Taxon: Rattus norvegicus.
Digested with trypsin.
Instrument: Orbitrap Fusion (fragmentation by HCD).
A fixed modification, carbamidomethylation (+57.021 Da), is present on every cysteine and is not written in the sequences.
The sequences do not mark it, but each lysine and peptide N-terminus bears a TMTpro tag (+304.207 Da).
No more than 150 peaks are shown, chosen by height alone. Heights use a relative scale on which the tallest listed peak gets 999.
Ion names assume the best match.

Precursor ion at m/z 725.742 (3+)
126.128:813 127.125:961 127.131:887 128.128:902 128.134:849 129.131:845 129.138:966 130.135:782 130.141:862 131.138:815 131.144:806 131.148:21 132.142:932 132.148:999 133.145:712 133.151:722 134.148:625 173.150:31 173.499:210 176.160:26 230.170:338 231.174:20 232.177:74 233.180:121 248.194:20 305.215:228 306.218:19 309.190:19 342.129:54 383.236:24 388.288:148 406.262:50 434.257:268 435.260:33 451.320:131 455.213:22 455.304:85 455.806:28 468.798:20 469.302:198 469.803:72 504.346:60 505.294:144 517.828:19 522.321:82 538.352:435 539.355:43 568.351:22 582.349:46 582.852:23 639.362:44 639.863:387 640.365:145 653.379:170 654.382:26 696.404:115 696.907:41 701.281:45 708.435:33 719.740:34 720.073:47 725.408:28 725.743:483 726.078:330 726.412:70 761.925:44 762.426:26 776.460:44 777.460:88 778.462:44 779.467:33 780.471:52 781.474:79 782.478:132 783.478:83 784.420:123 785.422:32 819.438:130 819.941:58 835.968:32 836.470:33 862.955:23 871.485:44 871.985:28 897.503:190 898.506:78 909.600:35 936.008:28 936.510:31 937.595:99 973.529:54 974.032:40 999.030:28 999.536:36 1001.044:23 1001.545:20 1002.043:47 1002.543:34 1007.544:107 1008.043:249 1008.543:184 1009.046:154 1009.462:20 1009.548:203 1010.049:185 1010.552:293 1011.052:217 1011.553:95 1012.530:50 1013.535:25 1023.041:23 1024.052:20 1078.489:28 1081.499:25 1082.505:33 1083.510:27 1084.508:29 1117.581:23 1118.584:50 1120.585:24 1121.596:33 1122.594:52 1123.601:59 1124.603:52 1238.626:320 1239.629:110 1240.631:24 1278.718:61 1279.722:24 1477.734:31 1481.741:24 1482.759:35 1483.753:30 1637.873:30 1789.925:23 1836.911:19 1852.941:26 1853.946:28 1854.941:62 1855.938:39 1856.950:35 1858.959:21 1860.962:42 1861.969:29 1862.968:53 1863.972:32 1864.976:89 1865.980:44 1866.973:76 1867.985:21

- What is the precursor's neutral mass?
  2174.204 Da = 3 × (m/z − 1.00728).

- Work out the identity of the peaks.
  126.128 is tag reporter, 127.125 is tag reporter, 127.131 is tag reporter, 128.128 is tag reporter, 128.134 is tag reporter, 129.131 is tag reporter, 129.138 is tag reporter, 130.135 is tag reporter, 130.141 is tag reporter, 131.138 is tag reporter, 131.144 is tag reporter, 131.148 is tag reporter, 132.142 is tag reporter, 132.148 is tag reporter, 133.145 is tag reporter, 133.151 is tag reporter, 134.148 is tag reporter, 305.215 is cleaved tag, 306.218 is cleaved tag M+1, 342.129 is int(PED), 406.262 is a1+, 434.257 is b1+, 435.260 is b1+ M+1, 451.320 is y1+, 455.213 is int(PEDL), 469.302 is b3++, 469.803 is b3++ M+1, 504.346 is int(AK), 505.294 is b2+, 517.828 is b4++, 538.352 is y2+, 539.355 is y2+ M+1, 582.349 is b5++, 582.852 is b5++ M+1, 639.863 is b6++, 640.365 is b6++ M+1, 653.379 is y3+, 654.382 is y3+ M+1, 696.404 is b7++, 696.907 is b7++ M+1, 701.281 is int(PEDLMD), 719.740 is prec-H2O+++, 720.073 is prec-H2O+++ M+1, 725.743 is prec+++, 726.078 is prec+++ M+1, 726.412 is prec+++ M+2, 761.925 is b8++, 762.426 is b8++ M+1, 784.420 is y4+, 785.422 is y4+ M+1, 819.438 is b9++, 819.941 is b9++ M+1, 835.968 is y9++, 836.470 is y9++ M+1, 862.955 is b10++, 871.485 is y10++, 871.985 is y10++ M+1, 897.503 is y5+, 898.506 is y5+ M+1, 909.600 is a3+, 937.595 is b3+, 1012.530 is y6+, 1013.535 is y6+ M+1, 1238.626 is y8+, 1239.629 is y8+ M+1, 1240.631 is y8+ M+2, 1278.718 is b6+, 1279.722 is b6+ M+1, 1637.873 is b9+

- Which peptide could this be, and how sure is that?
  EAKPEDLMDSK - confident, 98%

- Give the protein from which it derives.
  Vesicle-associated membrane protein-associated protein B (Vapb, Q9Z269), residues 108 to 118.

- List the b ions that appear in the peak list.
  b1, b2, b3, b4, b5, b6, b7, b8, b9 and b10.

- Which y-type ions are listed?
  y1, y2, y3, y4, y5, y6, y8, y9 and y10.